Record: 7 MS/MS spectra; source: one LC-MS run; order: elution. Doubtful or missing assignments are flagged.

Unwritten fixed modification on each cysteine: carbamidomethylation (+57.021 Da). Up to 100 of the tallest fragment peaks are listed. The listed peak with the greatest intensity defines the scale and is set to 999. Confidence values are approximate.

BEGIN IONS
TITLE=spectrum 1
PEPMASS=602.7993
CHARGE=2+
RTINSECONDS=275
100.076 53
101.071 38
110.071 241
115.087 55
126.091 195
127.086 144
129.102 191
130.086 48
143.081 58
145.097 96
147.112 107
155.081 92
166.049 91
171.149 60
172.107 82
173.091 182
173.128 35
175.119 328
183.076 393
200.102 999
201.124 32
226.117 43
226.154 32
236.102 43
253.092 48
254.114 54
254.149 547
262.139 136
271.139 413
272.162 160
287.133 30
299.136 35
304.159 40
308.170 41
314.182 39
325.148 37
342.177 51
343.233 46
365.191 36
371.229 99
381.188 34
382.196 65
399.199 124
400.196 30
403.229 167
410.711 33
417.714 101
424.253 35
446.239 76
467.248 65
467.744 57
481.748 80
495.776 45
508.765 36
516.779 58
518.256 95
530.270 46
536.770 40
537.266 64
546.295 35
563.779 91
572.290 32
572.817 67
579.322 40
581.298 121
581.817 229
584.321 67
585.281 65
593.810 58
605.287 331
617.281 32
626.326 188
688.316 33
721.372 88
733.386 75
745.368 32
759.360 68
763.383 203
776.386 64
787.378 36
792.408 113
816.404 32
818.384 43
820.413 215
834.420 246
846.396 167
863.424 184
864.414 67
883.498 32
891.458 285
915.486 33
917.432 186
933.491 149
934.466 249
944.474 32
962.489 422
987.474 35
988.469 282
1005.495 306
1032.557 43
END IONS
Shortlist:
- AQAASK[+43.0058]SDVER, 0.90
Calculated mass: 1203.5844 Da | Share of listed intensity explained: 37% | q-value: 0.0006 | Species: Streptomyces coelicolor | Measured neutral mass: 1203.584 Da
Explained peaks:
b2: 200.10
b3: 271.14
b2-NH3: 183.08
y5: 605.29
y1: 175.12
y9: 1005.50
y9-NH3: 988.47
y8-NH3: 917.43
y7: 863.42
y3: 403.23
y7-NH3: 846.40
y4: 518.26
a2: 172.11
y6-NH3: 759.36
y6: 776.39
b3-NH3: 254.11
b4: 342.18
y2: 304.16
a4: 314.18
immonium Q: 101.07
b4-NH3: 325.15
y2-NH3: 287.13

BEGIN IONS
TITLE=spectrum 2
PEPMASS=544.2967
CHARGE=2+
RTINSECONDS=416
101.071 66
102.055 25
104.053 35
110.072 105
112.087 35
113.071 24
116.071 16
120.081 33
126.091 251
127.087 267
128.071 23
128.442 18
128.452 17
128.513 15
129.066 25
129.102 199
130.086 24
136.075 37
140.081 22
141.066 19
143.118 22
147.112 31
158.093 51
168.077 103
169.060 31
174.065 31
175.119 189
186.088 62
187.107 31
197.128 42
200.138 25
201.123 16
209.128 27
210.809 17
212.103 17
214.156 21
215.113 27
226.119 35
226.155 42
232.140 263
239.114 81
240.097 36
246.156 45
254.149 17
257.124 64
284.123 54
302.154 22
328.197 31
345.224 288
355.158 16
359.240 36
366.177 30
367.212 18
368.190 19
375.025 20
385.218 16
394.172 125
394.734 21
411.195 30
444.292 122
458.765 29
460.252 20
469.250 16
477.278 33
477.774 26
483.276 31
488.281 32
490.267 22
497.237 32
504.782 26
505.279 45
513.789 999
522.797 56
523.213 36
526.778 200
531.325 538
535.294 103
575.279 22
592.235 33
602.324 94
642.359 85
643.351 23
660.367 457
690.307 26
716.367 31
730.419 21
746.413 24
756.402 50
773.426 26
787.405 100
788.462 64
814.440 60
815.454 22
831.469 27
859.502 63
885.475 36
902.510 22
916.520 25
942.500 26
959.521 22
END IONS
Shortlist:
- QGAK[+43.0058]ESVIGR, 0.90
Calculated mass: 1086.5782 Da | Share of listed intensity explained: 42% | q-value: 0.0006 | Species: Streptomyces coelicolor | Measured neutral mass: 1086.579 Da
Explained peaks:
y5: 531.33
y6: 660.37
y3: 345.22
y2: 232.14
y1: 175.12
y4: 444.29
b2-H2O: 168.08
precursor-H2O++: 535.29
y6-H2O: 642.36
b3-H2O: 239.11
a1: 101.07
b3: 257.12
b2: 186.09
y7-NH3: 814.44
a2: 158.09
y8-NH3: 885.48
b3-NH3: 240.10
immonium R-NH3: 112.09
y3-NH3: 328.20
internal-SV: 187.11
b2-NH3: 169.06
b4-NH3: 411.20
y7: 831.47
y2-NH3: 215.11
y9-NH3: 942.50
immonium E: 102.06
internal-GA: 129.07
y8: 902.51
y9: 959.52

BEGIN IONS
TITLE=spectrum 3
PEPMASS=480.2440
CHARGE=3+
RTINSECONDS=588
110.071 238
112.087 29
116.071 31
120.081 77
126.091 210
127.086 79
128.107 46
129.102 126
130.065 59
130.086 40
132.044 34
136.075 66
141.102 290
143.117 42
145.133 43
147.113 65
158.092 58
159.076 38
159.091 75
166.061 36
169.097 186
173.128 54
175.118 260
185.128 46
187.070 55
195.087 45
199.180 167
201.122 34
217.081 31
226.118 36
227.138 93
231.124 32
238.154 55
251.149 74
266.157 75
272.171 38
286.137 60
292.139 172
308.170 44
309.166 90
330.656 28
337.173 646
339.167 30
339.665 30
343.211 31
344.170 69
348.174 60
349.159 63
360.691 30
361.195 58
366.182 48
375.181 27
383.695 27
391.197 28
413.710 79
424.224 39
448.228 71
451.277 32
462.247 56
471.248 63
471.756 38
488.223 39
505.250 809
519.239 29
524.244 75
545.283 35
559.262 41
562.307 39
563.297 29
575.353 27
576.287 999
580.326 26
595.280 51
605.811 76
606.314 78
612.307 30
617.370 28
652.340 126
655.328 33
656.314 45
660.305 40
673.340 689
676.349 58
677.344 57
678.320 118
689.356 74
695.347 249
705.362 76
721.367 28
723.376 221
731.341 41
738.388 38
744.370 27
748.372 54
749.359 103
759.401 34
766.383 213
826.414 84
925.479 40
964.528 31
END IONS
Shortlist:
- K[+43.0058]HGLTDAPAGSWR, 0.65
- [+43.0058]-KHGLTDAPAGSWR, 0.20
The fragments leave the site open.
Species: Streptomyces coelicolor | Measured neutral mass: 1437.710 Da
Explained peaks for the first candidate:
y5: 576.29
y4: 505.25
y6: 673.34
y6++: 337.17
internal-AP-CO: 141.10
y1: 175.12
b6: 695.35
immonium H: 110.07
b7: 766.38
internal-AP: 169.10
b2-NH3: 292.14
b6-NH3: 678.32
b7-NH3: 749.36
b2: 309.17
immonium W: 159.09
y3: 448.23
y2-NH3: 344.17
b3-NH3: 349.16
b6++: 348.17
y1-NH3: 158.09
y2: 361.20
b4-NH3: 462.25
internal-DA: 187.07
b7-H2O: 748.37
y6-NH3: 656.31
internal-HG: 195.09
internal-HGL: 308.17
y5-NH3: 559.26
y4-NH3: 488.22
b5-H2O: 562.31
internal-DA-CO: 159.08
a7: 738.39
internal-PAG: 226.12
y6-H2O: 655.33
internal-TD: 217.08
b6-NH3++: 339.67
b6-H2O++: 339.17
immonium R-NH3: 112.09
b5-NH3: 563.30
b7-NH3++: 375.18
y7: 744.37
b7++: 383.70

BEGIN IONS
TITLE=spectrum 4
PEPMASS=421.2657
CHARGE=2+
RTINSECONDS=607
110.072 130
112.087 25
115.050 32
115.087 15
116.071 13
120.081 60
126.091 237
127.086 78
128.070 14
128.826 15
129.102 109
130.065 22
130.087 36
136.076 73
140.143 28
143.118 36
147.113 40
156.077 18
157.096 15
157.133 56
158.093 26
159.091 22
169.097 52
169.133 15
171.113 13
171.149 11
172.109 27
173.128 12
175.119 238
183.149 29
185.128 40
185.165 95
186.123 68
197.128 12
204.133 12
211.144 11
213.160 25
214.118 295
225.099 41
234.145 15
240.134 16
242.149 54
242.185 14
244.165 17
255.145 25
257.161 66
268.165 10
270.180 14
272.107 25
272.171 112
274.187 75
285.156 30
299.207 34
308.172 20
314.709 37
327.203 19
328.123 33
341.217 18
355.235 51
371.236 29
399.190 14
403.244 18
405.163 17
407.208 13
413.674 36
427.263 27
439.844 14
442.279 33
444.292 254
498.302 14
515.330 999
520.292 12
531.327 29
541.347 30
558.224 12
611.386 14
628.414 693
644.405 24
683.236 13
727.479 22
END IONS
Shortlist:
- VPLSK[+42.0106]VR with an M+1 precursor, 0.90
Calculated mass: 839.5229 Da | Share of listed intensity explained: 21% | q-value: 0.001 | Species: Streptomyces coelicolor | Measured neutral mass: 840.517 Da (M+1 peak)
Explained peaks:
y3: 444.29
y1: 175.12
immonium K(ac)-NH3: 126.09
y2: 274.19
y2-NH3: 257.16
immonium K(ac): 143.12
y4: 531.33
y6++: 371.24
y3-NH3: 427.26
y1-NH3: 158.09
immonium R-NH3: 112.09
y5: 644.41
a2: 169.13
b2: 197.13

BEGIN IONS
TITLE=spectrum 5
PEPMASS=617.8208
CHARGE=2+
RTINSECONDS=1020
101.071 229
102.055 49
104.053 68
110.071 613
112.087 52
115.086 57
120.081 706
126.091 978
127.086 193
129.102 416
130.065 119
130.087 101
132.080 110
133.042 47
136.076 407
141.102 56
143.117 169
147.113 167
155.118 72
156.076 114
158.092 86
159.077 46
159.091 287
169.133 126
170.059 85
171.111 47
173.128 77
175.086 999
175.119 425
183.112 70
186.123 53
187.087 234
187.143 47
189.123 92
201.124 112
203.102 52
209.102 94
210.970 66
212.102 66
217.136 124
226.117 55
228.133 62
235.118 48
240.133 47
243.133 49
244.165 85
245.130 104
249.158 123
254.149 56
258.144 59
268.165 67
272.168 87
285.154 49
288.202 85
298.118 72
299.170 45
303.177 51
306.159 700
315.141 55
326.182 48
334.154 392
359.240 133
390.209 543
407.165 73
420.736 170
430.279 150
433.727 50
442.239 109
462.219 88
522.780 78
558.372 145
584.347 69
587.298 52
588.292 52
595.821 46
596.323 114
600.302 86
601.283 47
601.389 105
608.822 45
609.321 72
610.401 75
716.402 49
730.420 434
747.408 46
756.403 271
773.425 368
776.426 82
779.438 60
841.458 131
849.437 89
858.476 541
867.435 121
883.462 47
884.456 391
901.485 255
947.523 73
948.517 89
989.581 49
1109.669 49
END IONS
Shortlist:
- FWQGDK[+43.0058]AALR, 0.80
Measured neutral mass: 1233.627 Da
Explained peaks:
immonium F: 120.08
a2: 306.16
y1: 175.12
b2: 334.15
y8-NH3: 884.46
y7: 773.43
immonium W: 159.09
y7-NH3: 756.40
y8: 901.49
immonium Q: 101.07
y4: 430.28
y3: 359.24
y8-H2O++: 442.24
b3: 462.22
y1-NH3: 158.09
y2: 288.20
y5-NH3: 584.35
immonium R-NH3: 112.09
y6: 716.40
precursor-H2O++: 608.82

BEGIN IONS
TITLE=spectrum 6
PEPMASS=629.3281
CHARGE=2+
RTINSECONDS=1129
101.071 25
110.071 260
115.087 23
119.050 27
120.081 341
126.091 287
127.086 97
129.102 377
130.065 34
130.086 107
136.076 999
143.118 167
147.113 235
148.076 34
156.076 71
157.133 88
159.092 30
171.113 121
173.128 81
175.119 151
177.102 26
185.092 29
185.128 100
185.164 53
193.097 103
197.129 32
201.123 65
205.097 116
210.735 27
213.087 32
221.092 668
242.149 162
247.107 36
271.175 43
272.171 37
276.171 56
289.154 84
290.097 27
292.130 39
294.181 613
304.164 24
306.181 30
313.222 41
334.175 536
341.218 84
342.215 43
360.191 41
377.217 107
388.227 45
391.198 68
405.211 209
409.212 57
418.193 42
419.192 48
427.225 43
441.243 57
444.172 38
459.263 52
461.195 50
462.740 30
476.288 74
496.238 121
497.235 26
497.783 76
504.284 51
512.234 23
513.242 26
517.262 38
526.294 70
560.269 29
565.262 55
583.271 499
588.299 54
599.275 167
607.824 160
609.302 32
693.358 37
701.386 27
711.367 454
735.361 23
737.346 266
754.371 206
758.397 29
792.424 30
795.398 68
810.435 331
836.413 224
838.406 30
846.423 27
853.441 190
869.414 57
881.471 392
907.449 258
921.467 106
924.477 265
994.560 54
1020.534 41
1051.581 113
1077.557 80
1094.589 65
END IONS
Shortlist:
- YGLAVK[+43.0058]SSDFK, 0.90
Calculated mass: 1256.6401 Da | Share of listed intensity explained: 63% | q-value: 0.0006 | Species: Streptomyces coelicolor | Measured neutral mass: 1256.642 Da
Explained peaks:
immonium Y: 136.08
b2: 221.09
y2: 294.18
b3: 334.18
y5: 583.27
y1-H2O: 129.10
immonium F: 120.08
y6-NH3: 737.35
y8: 924.48
y8-NH3: 907.45
y1: 147.11
y7-NH3: 836.41
b4: 405.21
y6: 754.37
y7: 853.44
internal-GL-CO: 143.12
internal-GLA: 242.15
y4: 496.24
internal-GL: 171.11
y1-NH3: 130.09
a4: 377.22
a2: 193.10
internal-LA: 185.13
internal-LA-CO: 157.13
internal-GLAV: 341.22
y10-NH3: 1077.56
a5: 476.29
y3-H2O: 391.20
y10: 1094.59
y3: 409.21
y2-H2O: 276.17
y5-H2O: 565.26
b5: 504.28
internal-K[+43.0058]SSD: 461.20
internal-AVK[+43.0058]: 342.22
internal-VK[+43.0058]: 271.18
y7++: 427.23
y9-NH3: 1020.53
y8++: 462.74
a3: 306.18
internal-SSD: 290.10

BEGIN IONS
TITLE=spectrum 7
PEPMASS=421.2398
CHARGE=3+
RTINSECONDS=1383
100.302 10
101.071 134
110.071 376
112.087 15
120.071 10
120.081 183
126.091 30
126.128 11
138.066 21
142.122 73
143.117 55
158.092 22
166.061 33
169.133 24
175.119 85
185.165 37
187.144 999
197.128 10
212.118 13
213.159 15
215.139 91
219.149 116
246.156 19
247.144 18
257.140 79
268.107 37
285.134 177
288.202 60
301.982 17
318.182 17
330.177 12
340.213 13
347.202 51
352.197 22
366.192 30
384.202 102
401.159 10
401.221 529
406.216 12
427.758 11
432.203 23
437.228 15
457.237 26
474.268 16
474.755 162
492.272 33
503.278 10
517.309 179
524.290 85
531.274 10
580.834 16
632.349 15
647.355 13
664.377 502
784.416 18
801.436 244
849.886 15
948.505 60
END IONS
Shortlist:
- TIVFHFK[+42.0106]TAR, 0.99
Calculated mass: 1260.6979 Da | Share of listed intensity explained: 87% | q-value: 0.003 | Species: Streptomyces coelicolor | Measured neutral mass: 1260.698 Da
Explained peaks:
a2: 187.14
y6++: 401.22
y5: 664.38
immonium H: 110.07
y6: 801.44
immonium F: 120.08
y4: 517.31
internal-FH: 285.13
y7++: 474.76
internal-VF-CO: 219.15
internal-VFH: 384.20
b2: 215.14
y8++: 524.29
y1: 175.12
internal-FH-CO: 257.14
y7: 948.51
immonium K(ac): 143.12
y3: 347.20
internal-IV-CO: 185.17
immonium K(ac)-NH3: 126.09
internal-FHF: 432.20
y1-NH3: 158.09
y2: 246.16
y6-NH3: 784.42
internal-VF: 247.14
internal-FK[+42.0106]: 318.18
y9++: 580.83
internal-IV: 213.16
immonium R-NH3: 112.09
y5-NH3: 647.36
y3-NH3: 330.18
b2-H2O: 197.13
internal-VFHF: 531.27

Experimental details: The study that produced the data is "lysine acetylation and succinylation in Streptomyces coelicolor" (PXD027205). Species sampled: Streptomyces coelicolor. The study maps lysine acetylation and succinylation in Streptomyces coelicolor and tests how deleting the sirtuin-type deacylases CobB1 and CobB2 changes them. Wild type was profiled for the acetylome, and wild type, ∆SccobB1 and ∆SccobB2 were quantified in three biological replicates after antibody enrichment of acetylated or succinylated peptides. Recorded for this sample: strain: M145; material: mycelium cells; medium: TSB with 50 mM glucose; time: log phase, 2 days. For digestion, trypsin was used. Instrument: Q Exactive HF-X; fragmentation: HCD.